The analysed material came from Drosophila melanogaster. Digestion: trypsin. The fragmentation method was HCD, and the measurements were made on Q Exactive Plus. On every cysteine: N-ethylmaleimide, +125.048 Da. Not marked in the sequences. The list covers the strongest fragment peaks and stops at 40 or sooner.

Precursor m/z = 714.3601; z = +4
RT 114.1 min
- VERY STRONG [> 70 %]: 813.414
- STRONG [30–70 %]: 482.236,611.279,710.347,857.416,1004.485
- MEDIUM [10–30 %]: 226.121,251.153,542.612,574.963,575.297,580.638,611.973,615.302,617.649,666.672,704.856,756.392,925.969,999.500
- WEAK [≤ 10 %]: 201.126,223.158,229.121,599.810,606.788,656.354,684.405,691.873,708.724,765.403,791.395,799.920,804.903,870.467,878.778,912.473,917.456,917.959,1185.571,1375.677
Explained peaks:
  482.24 y4
  611.28 y5
  710.35 y6
  857.42 y7
  1004.49 y8
  615.30 y10++
  251.15 b2
  599.81 b9++
  656.35 b10++
  691.87 b11++
  756.39 b12++
  813.41 b13++
  542.61 b13+++
  574.96 b14+++
  925.97 b15++
  617.65 b15+++
  999.50 b16++
  666.67 b16+++
  606.79 y10-NH3++
  804.90 b13-NH3++
  917.46 b15-NH3++
  223.16 a2
  226.12 int PQ
  575.30 b14+++ isotope
  917.96 b15-NH3++ isotope
Sequences that fit:
1. HIEWLRPHEIAENPQFFVEGYSR | confident, 99%
Mods: none | Chemical formula: C132H188N36O36 | Calculated mass: 2853.3987 Da | Error: +4.4 ppm | Backbone bonds with an ion: 12 of 22 | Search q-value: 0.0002 | Protein's organism: Drosophila melanogaster | Neutral mass: 2853.411 Da | Order taken from the database: H1-I2, E3-E9, G20-R23